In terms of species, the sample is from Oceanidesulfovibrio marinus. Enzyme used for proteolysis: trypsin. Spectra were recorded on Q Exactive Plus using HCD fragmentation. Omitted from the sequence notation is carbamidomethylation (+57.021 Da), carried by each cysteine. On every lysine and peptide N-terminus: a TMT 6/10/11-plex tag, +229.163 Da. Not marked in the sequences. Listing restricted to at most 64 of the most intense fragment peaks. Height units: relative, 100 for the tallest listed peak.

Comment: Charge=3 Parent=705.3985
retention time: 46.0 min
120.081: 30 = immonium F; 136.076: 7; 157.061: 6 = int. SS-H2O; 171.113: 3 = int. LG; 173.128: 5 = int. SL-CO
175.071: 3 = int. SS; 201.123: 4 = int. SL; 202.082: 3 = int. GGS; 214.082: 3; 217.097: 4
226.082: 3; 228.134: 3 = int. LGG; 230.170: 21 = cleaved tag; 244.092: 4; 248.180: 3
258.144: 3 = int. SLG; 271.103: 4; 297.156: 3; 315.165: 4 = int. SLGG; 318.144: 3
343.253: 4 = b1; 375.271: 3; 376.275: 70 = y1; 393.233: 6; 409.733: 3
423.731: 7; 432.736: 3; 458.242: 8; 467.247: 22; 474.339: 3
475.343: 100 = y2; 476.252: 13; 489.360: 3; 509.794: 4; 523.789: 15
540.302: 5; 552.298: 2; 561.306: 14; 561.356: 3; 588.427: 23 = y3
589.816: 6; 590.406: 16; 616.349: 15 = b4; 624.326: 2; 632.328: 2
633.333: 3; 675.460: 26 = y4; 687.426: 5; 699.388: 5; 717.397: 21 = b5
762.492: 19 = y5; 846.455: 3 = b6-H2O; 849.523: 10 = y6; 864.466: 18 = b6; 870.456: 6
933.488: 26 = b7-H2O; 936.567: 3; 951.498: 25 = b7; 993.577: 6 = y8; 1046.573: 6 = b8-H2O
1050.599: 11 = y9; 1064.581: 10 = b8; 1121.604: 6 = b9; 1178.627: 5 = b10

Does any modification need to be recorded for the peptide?
None to report.

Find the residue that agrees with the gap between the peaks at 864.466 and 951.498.
That is a gap of 87.032, so it matches serine (S) (residue mass 87.032).

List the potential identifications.
LSADTFSLGGSSSSIVK
Confidence in the match: confident, 99%
Competing matches: none close

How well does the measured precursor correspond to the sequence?
The m/z calculates to 705.3964, so the error is +3.0 ppm.

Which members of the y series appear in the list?
y1, y2, y3, y4, y5, y6, y8 and y9.